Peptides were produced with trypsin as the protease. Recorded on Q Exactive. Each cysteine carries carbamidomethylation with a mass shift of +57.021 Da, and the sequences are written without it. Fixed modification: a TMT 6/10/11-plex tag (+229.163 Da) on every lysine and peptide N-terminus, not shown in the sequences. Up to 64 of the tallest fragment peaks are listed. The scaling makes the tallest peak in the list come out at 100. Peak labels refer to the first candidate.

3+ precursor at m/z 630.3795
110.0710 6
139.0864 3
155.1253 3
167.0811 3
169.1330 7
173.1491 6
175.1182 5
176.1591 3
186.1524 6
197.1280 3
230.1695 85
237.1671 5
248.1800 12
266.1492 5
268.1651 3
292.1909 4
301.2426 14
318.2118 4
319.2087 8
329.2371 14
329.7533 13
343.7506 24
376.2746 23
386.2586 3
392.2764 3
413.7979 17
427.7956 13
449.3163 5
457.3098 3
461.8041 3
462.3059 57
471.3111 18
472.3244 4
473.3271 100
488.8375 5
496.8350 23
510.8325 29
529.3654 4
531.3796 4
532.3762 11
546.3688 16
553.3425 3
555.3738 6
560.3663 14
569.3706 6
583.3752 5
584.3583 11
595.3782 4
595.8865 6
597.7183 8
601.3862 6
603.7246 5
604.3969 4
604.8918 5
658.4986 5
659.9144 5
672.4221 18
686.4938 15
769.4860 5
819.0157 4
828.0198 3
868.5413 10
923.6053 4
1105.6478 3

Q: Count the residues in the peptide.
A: The peptide has 11 residues.

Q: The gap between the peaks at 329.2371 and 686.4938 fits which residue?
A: The difference is 357.2567, which corresponds to lysine (K) with a TMT 6/10/11-plex tag, residue mass 357.2579.

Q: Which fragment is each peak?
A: y2 at 473.3271, whole tag at 230.1695, b5-H3PO4^2 at 462.3059, b6-H3PO4^2 at 510.8325, b2^2 at 343.7506, y1 at 376.2746, y4 at 672.4221, b2 at 686.4938, b1 at 329.2371, b7-H3PO4^2 at 560.3663, a1 at 301.2426, b4^2 at 427.7956, y3-NH3 at 584.3583, y6 at 868.5413, precursor-H3PO4^3 at 597.7183, int PV-CO at 169.1330, b8-H3PO4^2 at 595.8865, y3 at 601.3862, y2^2 at 237.1671, a2 at 658.4986, b9-H3PO4^2 at 659.9144, y3-H2O at 583.3752, b5-H3PO4 at 923.6053, b3^2 at 392.2764, y9-H3PO4 at 1105.6478, int PV at 197.1280, int PVA at 268.1651

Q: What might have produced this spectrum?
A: VKPAS[Phospho]PVAQPK (prob. 99%)

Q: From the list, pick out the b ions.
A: b1, b2, b3 and b4.